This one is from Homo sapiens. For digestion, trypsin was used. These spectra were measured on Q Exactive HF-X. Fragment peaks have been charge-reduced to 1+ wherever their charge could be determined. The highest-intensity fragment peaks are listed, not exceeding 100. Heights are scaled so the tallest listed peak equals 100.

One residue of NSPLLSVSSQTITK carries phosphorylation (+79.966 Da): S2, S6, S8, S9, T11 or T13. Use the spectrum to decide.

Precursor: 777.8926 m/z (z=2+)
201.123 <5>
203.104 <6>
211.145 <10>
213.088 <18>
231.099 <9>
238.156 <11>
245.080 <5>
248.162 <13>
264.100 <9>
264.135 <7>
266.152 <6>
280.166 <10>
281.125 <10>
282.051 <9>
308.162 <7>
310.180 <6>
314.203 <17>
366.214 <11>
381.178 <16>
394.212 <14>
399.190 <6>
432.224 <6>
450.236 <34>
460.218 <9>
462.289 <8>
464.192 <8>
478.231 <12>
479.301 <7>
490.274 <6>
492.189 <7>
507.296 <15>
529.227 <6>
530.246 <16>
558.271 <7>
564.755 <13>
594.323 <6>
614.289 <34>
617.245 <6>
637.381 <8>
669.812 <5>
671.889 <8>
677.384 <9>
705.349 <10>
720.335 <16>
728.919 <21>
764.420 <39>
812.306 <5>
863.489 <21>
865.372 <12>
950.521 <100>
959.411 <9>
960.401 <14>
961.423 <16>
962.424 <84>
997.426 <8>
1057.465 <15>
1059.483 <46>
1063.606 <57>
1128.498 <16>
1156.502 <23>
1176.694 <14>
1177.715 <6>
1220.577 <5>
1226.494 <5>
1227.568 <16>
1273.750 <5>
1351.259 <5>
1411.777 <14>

The site is S2: NS[Phospho]PLLSVSSQTITK. Modification at S2 explains y9 at 950.521, y10 at 1063.606 and y11 at 1176.694; modification at S6 does not. y7 at 764.420, y9 at 950.521 and y10 at 1063.606: consistent with S2, not with S8. Judged by y7 at 764.420, y9 at 950.521 and y10 at 1063.606, the fit is to S2 and not to S9.

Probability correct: 0.99
Peak labels: 248.162 (y2), 677.384 (y6), 764.420 (y7), 863.489 (y8), 950.521 (y9), 1063.606 (y10), 1176.694 (y11), 1273.750 (y12), 637.381 (y12²⁺), 282.051 (b2), 492.189 (b4), 671.889 (y13-H3PO4²⁺), 281.125 (b3-H3PO4), 394.212 (b4-H3PO4), 507.296 (b5-H3PO4), 594.323 (b6-H3PO4), 464.192 (a4)